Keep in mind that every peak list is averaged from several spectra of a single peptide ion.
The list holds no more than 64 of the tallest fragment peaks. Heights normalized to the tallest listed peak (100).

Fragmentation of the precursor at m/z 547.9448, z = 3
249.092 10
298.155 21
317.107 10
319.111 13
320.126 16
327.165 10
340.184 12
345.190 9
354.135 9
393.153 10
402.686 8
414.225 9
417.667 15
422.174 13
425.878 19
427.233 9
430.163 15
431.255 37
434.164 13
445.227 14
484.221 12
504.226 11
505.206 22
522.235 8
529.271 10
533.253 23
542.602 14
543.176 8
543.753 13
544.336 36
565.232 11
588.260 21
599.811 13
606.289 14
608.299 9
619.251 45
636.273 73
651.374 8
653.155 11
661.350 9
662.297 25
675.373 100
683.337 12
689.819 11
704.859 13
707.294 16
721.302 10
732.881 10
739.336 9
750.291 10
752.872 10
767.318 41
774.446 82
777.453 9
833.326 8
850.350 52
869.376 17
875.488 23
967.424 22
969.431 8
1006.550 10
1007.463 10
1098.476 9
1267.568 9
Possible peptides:
1. QHANANMTVMLIGNK: 0.99
Chemical formula: C68H116N22O21S2; Calculated monoisotopic mass: 1640.8127 Da; Share of listed intensity explained: 57%
Interpreted peaks:
b_2-NH3: 249.092
b_3-NH3: 320.126
y_4-NH3: 414.225
y_4: 431.255
b_4-NH3: 434.164
b_9²⁺: 484.221
b_5-H2O: 504.226
b_5-NH3: 505.206
b_5: 522.235
y_5: 544.336
b_11²⁺: 606.289
b_6-NH3: 619.251
b_6: 636.273
y_6: 675.373
b_14-H2O²⁺: 739.336
b_7-NH3: 750.291
b_7: 767.318
y_7: 774.446
b_8-H2O: 850.350
y_8: 875.488
b_9: 967.424
y_9: 1006.550
b_10: 1098.476

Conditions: organism=Zea mays. Spectra were acquired by CID fragmentation.